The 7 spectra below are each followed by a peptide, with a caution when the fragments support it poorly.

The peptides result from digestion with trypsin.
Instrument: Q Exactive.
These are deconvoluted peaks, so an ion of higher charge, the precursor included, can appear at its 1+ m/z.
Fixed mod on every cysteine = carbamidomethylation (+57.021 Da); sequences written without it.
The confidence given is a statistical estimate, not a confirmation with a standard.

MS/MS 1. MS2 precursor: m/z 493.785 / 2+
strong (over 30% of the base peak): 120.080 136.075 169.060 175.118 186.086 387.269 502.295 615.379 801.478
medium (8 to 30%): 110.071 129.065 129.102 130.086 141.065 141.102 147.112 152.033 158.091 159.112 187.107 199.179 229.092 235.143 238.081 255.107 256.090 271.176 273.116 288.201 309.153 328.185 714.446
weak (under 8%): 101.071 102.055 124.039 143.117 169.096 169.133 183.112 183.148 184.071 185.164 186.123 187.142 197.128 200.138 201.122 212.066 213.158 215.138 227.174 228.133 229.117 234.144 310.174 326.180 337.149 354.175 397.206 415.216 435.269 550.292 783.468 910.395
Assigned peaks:
* 175.12 = y1 +R
* 288.20 = y2 +L
* 387.27 = y3 +V
* 502.30 = y4 +D
* 615.38 = y5 +I
* 714.45 = y6 +V
* 801.48 = y7 +S
* 186.09 = b2 +GQ
* 273.12 = b3 +S
* 271.18 = y2-NH3
* 783.47 = y7-H2O
* 169.06 = b2-NH3
* 255.11 = b3-H2O
* 256.09 = b3-NH3
* 354.18 = b4-H2O
* 158.09 = a2
* 159.11 = int. SV-CO
* 169.10 = int. SV-H2O
* 185.16 = int. VI-CO
* 187.11 = int. SV
* 201.12 = int. ID-CO
* 213.16 = int. VI
* 229.12 = int. ID
* 328.19 = int. VID
* 415.22 = int. SVID
* 101.07 = Imm-Q
Hits:
1) GQSVIDVLR (95%)

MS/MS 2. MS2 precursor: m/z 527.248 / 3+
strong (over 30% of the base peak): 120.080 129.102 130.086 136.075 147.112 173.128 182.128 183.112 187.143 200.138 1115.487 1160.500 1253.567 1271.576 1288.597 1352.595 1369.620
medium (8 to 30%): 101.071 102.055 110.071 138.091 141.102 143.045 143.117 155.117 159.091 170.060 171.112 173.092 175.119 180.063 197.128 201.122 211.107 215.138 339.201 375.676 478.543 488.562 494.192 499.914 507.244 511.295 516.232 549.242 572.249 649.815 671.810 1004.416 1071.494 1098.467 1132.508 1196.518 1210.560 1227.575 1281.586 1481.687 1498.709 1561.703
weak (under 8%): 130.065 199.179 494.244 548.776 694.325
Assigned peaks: no ion series assigned
Hits: unknown

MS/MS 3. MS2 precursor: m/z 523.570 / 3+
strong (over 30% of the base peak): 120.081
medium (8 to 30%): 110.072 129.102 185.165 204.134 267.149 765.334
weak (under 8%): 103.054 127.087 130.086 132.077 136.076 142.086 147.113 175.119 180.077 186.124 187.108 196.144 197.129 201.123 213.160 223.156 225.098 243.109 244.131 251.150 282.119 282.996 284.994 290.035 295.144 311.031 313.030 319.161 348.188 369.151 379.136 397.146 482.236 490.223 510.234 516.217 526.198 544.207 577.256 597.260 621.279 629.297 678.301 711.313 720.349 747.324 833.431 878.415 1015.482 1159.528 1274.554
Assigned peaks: no ion series assigned
Hits: unidentified

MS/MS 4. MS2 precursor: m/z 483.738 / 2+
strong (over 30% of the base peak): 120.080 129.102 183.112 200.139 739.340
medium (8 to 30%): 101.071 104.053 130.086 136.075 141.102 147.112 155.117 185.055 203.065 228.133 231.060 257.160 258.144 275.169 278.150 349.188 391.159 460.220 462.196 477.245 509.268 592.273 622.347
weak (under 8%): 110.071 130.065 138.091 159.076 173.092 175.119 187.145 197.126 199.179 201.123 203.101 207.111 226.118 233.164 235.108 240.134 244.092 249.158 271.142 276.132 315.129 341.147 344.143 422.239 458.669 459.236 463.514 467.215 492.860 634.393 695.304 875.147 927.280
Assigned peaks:
* 147.11 = y1 +K
* 278.15 = y2 +M
* 349.19 = y3 +A
* 477.25 = y4 +Q
* 592.27 = y5 +D
* 739.34 = y6 +F
* 228.13 = b2 +NL
* 129.10 = y1-H2O
* 130.09 = y1-NH3
* 459.24 = y4-H2O
* 460.22 = y4-NH3
* 200.14 = a2
* 244.09 = int. DQ
* 315.13 = int. DQA
* 391.16 = int. FDQ
* 462.20 = int. FDQA
* 101.07 = Imm-Q
* 104.05 = Imm-M
* 120.08 = Imm-F
Hits:
1) NLFDQAMK (95%)

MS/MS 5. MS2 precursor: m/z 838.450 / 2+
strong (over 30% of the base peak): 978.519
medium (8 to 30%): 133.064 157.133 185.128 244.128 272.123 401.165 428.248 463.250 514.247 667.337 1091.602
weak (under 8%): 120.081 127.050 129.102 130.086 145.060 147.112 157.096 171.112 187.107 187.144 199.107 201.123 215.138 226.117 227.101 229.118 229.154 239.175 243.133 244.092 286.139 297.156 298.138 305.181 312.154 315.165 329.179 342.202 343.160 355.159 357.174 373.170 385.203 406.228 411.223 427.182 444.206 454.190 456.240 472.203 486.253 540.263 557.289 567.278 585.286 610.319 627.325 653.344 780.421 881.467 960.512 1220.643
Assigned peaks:
* 147.11 = y1 +K
* 978.52 = y9
* 1091.60 = y10 +I
* 357.17 = b3 +EQV
* 472.20 = b4 +D
* 585.29 = b5 +I
* 129.10 = y1-H2O
* 130.09 = y1-NH3
* 960.51 = y9-H2O
* 454.19 = b4-H2O
* 567.28 = b5-H2O
* 329.18 = a3
* 444.21 = a4
* 557.29 = a5
* 297.16 = int. NLS-H2O
* 315.17 = int. NLS
* 342.20 = int. DII
* 343.16 = int. QVD
* 428.25 = int. INLS
* 456.24 = int. QVDI
* 120.08 = Imm-F
Hits:
1) EQVDIINLSADALFK (70%)

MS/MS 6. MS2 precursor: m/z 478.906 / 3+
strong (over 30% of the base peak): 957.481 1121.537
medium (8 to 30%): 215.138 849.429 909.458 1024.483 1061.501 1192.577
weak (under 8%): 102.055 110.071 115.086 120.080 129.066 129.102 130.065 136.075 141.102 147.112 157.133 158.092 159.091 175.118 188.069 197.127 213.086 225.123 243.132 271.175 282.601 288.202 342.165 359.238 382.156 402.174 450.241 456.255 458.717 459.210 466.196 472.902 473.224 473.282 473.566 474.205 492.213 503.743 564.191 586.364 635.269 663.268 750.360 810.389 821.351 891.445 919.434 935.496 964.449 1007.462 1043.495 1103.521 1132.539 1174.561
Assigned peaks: no ion series assigned
Hits: no confident match

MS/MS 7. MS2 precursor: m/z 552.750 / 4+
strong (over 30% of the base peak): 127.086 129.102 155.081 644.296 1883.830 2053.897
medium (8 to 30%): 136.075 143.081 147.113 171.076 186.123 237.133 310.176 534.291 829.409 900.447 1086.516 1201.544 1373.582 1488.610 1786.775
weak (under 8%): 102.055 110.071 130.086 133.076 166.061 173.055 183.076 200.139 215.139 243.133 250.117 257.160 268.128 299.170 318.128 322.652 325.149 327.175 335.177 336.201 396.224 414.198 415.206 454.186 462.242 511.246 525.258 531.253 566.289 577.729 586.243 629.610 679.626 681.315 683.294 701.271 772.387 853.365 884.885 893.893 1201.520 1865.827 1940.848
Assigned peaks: no ion series assigned
Hits: unidentified